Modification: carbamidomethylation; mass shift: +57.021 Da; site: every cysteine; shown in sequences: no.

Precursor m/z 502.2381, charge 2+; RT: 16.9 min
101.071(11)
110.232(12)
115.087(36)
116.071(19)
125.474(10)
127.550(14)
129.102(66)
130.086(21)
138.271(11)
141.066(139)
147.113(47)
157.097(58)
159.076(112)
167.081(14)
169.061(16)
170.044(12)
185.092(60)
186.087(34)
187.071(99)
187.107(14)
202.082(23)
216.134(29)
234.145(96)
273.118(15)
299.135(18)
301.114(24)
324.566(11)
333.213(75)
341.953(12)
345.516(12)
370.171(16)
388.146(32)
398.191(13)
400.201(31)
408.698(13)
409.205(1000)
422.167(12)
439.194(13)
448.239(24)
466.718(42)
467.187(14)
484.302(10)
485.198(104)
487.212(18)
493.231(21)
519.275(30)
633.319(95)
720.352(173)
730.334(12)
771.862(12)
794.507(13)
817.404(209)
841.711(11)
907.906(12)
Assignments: 147.11 y1, 234.15 y2, 333.21 y3, 448.24 y4, 519.28 y5, 633.32 y6, 720.35 y7, 817.40 y8, 409.21 y8++, 466.72 y9++, 187.07 b2, 485.20 b5, 129.10 y1-H2O, 130.09 y1-NH3, 216.13 y2-H2O, 400.20 y8-H2O++, 169.06 b2-H2O, 467.19 b5-H2O, 159.08 a2, 493.23 prec-H2O++, 157.10 internal-PS-CO, 167.08 internal-PS-H2O, 185.09 internal-PS, 186.09 internal-NA, 187.11 internal-VS, 202.08 internal-SN, 273.12 internal-SNA, 299.14 internal-PSN, 301.11 internal-NAD, 370.17 internal-PSNA, 388.15 internal-SNAD
Peptide call: ADPSNADVSK
Confidence: secure
Modifications: none | Calculated monoisotopic mass: 1002.4618 Da | Error: -0.2 ppm | Explained intensity: 86% | Observed mass: 1002.462 Da | Order not shown by the fragments: none

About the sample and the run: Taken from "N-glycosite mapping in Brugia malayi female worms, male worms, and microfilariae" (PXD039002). The sample material stems from Brugia malayi. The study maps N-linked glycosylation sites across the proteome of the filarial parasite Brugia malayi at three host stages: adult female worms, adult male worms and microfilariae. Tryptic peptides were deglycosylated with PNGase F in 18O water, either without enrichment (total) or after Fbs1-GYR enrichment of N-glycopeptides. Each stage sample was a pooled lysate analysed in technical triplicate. Experimental condition: material: whole worms; time: adult male; treatment: PNGase F deglycosylation in 18O water; extract: total tryptic peptides (no enrichment). The protein sample was treated with trypsin for digestion. Acquisition was done on Q Exactive.